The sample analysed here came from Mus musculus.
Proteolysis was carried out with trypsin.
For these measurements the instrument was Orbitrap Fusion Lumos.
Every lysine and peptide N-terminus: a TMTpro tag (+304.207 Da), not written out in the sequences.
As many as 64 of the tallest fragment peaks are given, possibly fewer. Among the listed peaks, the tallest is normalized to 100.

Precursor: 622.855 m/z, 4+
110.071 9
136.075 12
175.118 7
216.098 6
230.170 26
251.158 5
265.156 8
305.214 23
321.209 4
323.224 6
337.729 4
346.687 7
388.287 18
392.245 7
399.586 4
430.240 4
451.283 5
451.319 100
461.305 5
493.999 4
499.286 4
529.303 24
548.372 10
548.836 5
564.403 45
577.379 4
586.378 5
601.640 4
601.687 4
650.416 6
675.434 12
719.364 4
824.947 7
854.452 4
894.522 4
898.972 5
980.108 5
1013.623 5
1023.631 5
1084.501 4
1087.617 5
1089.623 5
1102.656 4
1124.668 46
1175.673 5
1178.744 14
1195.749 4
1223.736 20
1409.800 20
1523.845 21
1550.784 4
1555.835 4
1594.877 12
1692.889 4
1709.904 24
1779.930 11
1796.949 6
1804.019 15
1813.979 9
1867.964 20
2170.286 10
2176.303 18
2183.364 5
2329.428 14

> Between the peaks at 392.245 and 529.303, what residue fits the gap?
Gap: 137.058 | Match: histidine (H) | Residue mass: 137.059

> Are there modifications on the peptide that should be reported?
None.

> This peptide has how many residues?
The peptide is 14 residues long.

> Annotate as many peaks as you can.
m/z 451.319: y(1)
m/z 564.403: y(2)
m/z 894.522: y(5)
m/z 392.245: b(1)
m/z 529.303: b(2)
m/z 265.156: b(2)^2+
m/z 346.687: b(3)^2+
m/z 1124.668: b(4)
m/z 1223.736: b(5)
m/z 1409.800: b(7)
m/z 1523.845: b(8)
m/z 1594.877: b(9)
m/z 1709.904: b(10)
m/z 1796.949: b(11)
m/z 898.972: b(11)^2+
m/z 675.434: y(3)-NH3
m/z 1692.889: b(10)-NH3
m/z 1195.749: a(5)
m/z 216.098: internal SQ
m/z 110.071: Imm-H
m/z 136.075: Imm-Y
m/z 305.214: tag ion

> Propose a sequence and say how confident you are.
{"SHYKVGENADSQIK": "almost certain"}

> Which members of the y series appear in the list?
y1, y2 and y5.

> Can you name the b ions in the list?
b1, b2, b3, b4, b5, b7, b8, b9, b10 and b11.